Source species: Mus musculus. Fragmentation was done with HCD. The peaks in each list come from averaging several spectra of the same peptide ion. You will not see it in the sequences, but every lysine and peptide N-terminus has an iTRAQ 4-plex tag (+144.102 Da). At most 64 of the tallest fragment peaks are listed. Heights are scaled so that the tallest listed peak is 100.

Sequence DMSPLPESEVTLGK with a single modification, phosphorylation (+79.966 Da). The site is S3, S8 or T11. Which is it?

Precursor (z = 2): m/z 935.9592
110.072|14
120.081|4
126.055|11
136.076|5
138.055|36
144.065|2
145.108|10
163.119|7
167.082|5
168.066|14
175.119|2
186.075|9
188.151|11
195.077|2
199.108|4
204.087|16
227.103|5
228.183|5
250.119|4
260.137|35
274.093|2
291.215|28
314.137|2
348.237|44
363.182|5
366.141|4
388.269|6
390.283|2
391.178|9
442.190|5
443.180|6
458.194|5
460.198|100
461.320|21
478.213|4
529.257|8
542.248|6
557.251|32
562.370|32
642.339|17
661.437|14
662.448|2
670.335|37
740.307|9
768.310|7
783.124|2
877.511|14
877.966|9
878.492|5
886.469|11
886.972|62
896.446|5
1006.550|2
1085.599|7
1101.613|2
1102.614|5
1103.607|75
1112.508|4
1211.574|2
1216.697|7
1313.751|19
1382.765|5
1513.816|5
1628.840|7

The evidence from y7 at 877.511, y9 at 1103.607 and y11 at 1313.751 fits S3 and not S8. Compatible with y4 at 562.370, y9 at 1103.607 and y11 at 1313.751: S3. Not compatible: T11. Modified at S3: DMS(+79.97)PLPESEVTLGK.

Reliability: 0.99
Annotation:
m/z 145.108: intact tag
m/z 199.108: internal PE-CO
m/z 227.103: internal PE
m/z 260.137: b1
m/z 291.215: y1
m/z 314.137: internal PES
m/z 348.237: y2
m/z 363.182: a2
m/z 391.178: b2
m/z 443.180: internal PESE
m/z 460.198: b3-H3PO4
m/z 461.320: y3
m/z 542.248: internal PESEV
m/z 557.251: b4-H3PO4
m/z 562.370: y4
m/z 661.437: y5
m/z 662.448: y5 13C
m/z 670.335: b5-H3PO4
m/z 768.310: b5
m/z 877.511: y7
m/z 886.972: prec-H3PO4++
m/z 1006.550: y8
m/z 1085.599: y9-H2O
m/z 1103.607: y9
m/z 1112.508: b9-H3PO4
m/z 1211.574: b10-H3PO4
m/z 1216.697: y10
m/z 1313.751: y11
m/z 1382.765: y12-H3PO4
m/z 1513.816: y13-H3PO4